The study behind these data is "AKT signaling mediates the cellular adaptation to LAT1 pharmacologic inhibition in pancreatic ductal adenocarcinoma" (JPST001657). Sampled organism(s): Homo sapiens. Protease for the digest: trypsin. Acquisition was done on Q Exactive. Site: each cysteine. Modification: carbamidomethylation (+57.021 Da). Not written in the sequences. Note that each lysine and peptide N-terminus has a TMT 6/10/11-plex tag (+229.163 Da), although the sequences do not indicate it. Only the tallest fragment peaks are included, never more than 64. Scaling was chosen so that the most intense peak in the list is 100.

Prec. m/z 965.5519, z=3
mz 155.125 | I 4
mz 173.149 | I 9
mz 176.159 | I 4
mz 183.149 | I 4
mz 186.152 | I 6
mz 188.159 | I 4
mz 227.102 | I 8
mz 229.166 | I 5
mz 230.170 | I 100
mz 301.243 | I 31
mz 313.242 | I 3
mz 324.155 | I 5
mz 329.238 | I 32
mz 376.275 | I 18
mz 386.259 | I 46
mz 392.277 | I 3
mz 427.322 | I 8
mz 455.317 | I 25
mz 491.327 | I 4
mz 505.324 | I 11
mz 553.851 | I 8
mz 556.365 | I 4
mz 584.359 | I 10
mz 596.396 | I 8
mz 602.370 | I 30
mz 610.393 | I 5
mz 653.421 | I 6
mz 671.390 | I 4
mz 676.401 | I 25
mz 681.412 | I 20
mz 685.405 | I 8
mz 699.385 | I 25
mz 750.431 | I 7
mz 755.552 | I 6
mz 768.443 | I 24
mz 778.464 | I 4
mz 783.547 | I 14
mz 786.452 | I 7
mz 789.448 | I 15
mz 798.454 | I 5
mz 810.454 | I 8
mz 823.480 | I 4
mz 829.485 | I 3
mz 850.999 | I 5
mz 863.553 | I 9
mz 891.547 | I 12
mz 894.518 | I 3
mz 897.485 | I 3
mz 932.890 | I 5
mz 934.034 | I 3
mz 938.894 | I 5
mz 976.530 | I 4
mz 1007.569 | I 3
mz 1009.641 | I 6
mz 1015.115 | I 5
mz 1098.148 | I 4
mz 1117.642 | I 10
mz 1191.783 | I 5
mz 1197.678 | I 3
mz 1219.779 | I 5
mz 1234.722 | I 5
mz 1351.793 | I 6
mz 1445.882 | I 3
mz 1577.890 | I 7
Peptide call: VPKPEPIPEPKEPS(ph)PEK, firm, 99%
PTMs: phosphorylation on S14; Chemical formula: C119[13C]16H221N24[15N]4O38P; Calculated mass: 2893.6377 Da; Intensity explained: 69%; Backbone bonds with an ion: 9 of 16; Source protein: Serine/arginine repetitive matrix protein 1 (SRRM1, Q8IYB3); Observed mass: 2893.634 Da
Fragment assignments:
* 227.102 = int(PE)
* 230.170 = intact tag
* 301.243 = a1
* 324.155 = int(PEP)
* 329.238 = b1
* 376.275 = y1
* 392.277 = b3²⁺
* 427.322 = int(PK-CO)
* 455.317 = int(PK)
* 553.851 = b6²⁺
* 584.359 = y3-H2O
* 602.370 = y3
* 610.393 = b7²⁺
* 671.390 = y4-H3PO4
* 676.401 = y8-H3PO4²⁺
* 681.412 = int(PKPE)
* 755.552 = a3
* 768.443 = y5-H3PO4
* 778.464 = int(PKPEP)
* 783.547 = b3
* 789.448 = y10-H3PO4²⁺
* 810.454 = int(PEPKE)
* 891.547 = int(PKPEPI)
* 894.518 = y12-H3PO4²⁺
* 897.485 = y6-H3PO4
* 932.890 = precursor-H3PO4³⁺
* 1007.569 = y14-H3PO4²⁺
* 1009.641 = b5
* 1015.115 = b12²⁺
* 1098.148 = b14-H3PO4²⁺
* 1191.783 = a7
* 1219.779 = b7
* 1234.722 = y16-H3PO4²⁺
* 1351.793 = y8-H3PO4
* 1445.882 = b9
* 1577.890 = y10-H3PO4